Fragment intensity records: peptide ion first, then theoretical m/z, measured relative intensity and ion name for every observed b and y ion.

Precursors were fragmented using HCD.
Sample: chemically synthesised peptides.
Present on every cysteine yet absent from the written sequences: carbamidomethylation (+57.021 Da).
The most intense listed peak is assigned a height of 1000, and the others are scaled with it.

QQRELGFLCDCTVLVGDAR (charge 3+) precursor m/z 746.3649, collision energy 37
175.119|310 y(1)
181.095|20 y(3)++
246.156|1000 y(2)
413.226|60 b(3)
418.204|250 y(4)
430.225|50 b(7)++
517.273|280 y(5)
542.268|80 b(4)
630.357|440 y(6)
655.352|60 b(5)
712.374|110 b(6)
729.425|270 y(7)
830.473|190 y(8)
859.442|300 b(7)
972.526|190 b(8)
990.504|140 y(9)
1105.531|130 y(10)
1247.584|120 b(10)
1265.561|90 y(11)

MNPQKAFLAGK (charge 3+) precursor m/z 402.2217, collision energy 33
147.113|842 y(1)
194.631|26 y(4)++
204.134|1000 y(2)
246.091|395 b(2)
275.171|921 y(3)
335.671|26 b(6)++
367.732|26 y(7)++
388.255|474 y(4)
431.761|53 y(8)++
480.287|710 y(9)++
535.324|395 y(5)
537.309|79 y(10)++
606.361|605 y(6)
734.456|710 y(7)
862.515|158 y(8)

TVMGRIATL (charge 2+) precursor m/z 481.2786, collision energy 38
132.102|70 y(1)
201.123|150 b(2)
233.150|50 y(2)
381.221|10 y(7)++
545.286|40 b(5)
573.372|10 y(5)
630.393|210 y(6)
658.370|10 b(6)
729.408|30 b(7)
761.434|1000 y(7)
860.502|40 y(8)

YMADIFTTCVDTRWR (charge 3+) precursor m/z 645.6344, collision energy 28
175.119|30 y(1)
295.111|120 b(2)
309.677|20 y(4)++
366.148|30 b(3)
481.175|30 b(4)
547.264|20 y(8)++
597.788|60 y(9)++
618.347|60 y(4)
671.322|230 y(10)++
727.864|170 y(11)++
785.378|210 y(12)++
820.896|1000 y(13)++
886.416|210 y(14)++

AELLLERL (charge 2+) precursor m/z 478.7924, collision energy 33
132.102|160 y(1)
201.087|690 b(2)
288.203|90 y(2)
314.171|230 b(3)
322.211|30 y(5)++
417.246|310 y(3)
427.255|30 b(4)
530.330|1000 y(4)
643.414|890 y(5)
756.498|850 y(6)
885.540|40 y(7)

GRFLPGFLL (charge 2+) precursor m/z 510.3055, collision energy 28
132.102|130 y(1)
245.186|180 y(2)
314.682|20 b(6)++
388.216|240 b(7)++
444.758|60 b(8)++
474.282|110 b(4)
546.329|60 y(5)
628.357|160 b(6)
775.425|1000 b(7)
888.509|270 b(8)

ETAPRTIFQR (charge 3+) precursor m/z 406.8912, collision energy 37
175.119|520 y(1)
303.178|240 y(2)
410.743|170 y(6)++
450.246|660 y(3)
459.269|1000 y(7)++
494.788|510 y(8)++
545.312|160 y(9)++
563.330|140 y(4)
664.378|280 y(5)

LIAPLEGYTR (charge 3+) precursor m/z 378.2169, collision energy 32
175.119|1000 y(1)
227.175|574 b(2)
276.167|88 y(2)
298.213|338 b(3)
395.265|221 b(4)
418.219|44 y(7)++
439.230|88 y(3)
496.251|485 y(4)
508.349|44 b(5)
625.294|147 y(5)
738.378|44 y(6)
835.431|15 y(7)

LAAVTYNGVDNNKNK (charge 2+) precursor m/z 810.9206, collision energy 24
256.166|1000 b(3)
617.337|500 y(5)
633.807|500 y(11)++
683.341|500 y(12)++
718.860|1000 y(13)++
888.453|1000 y(8)
1002.496|500 y(9)
1165.560|1000 y(10)
1266.607|1000 y(11)

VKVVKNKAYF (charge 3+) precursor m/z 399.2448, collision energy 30
166.086|1000 y(1)
228.171|380 b(2)
327.239|260 b(3)
329.150|270 y(2)
385.713|150 y(6)++
398.774|30 b(7)++
426.307|40 b(4)
434.292|60 b(8)++
435.248|170 y(7)++
484.782|330 y(8)++
515.824|30 b(9)++
528.282|110 y(4)
548.829|620 y(9)++
642.325|190 y(5)
770.420|320 y(6)
867.577|30 b(8)
869.488|170 y(7)
968.556|40 y(8)

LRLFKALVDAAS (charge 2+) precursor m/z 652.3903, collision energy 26
106.050|20 y(1)
177.087|80 y(2)
248.124|30 y(3)
270.192|60 b(2)
363.151|80 y(4)
383.277|20 b(3)
421.784|60 b(7)++
462.219|60 y(5)
471.318|200 b(8)++
528.832|610 b(9)++
530.345|150 b(4)
564.350|700 b(10)++
575.304|30 y(6)
599.869|1000 b(11)++
646.341|30 y(7)
658.440|140 b(5)
729.477|110 b(6)
774.436|20 y(8)
842.561|120 b(7)
941.629|160 b(8)
1034.588|20 y(10)
1056.656|50 b(9)

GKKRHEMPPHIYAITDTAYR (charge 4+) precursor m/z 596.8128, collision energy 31
175.119|50 y(1)
186.124|20 b(2)
304.193|20 b(5)++
322.176|30 b(8)+++
338.182|50 y(2)
363.674|20 y(6)++
368.714|30 b(6)++
400.214|360 b(10)+++
409.219|90 y(3)
420.217|10 y(7)++
434.235|80 b(7)++
437.908|250 b(11)+++
482.761|60 b(8)++
492.263|280 b(12)+++
510.267|270 y(4)
515.942|420 b(13)+++
531.287|170 b(9)++
553.636|20 b(14)+++
587.319|40 b(15)+++
599.817|1000 b(10)++
625.294|270 y(5)
625.661|30 b(16)+++
656.359|220 b(11)++
659.344|10 b(17)+++
726.342|440 y(6)
733.709|40 y(18)+++
737.890|80 b(12)++
759.391|70 y(13)++
773.409|230 b(13)++
829.951|70 b(14)++
839.426|170 y(7)
867.462|40 b(7)
910.463|200 y(8)
937.988|20 b(16)++
1073.526|150 y(9)
1186.610|10 y(10)

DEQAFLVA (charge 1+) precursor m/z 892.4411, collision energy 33
189.123|50 y(2)
245.077|230 b(2)
373.135|700 b(3)
444.173|1000 b(4)
591.241|380 b(5)
704.325|140 b(6)
803.393|30 b(7)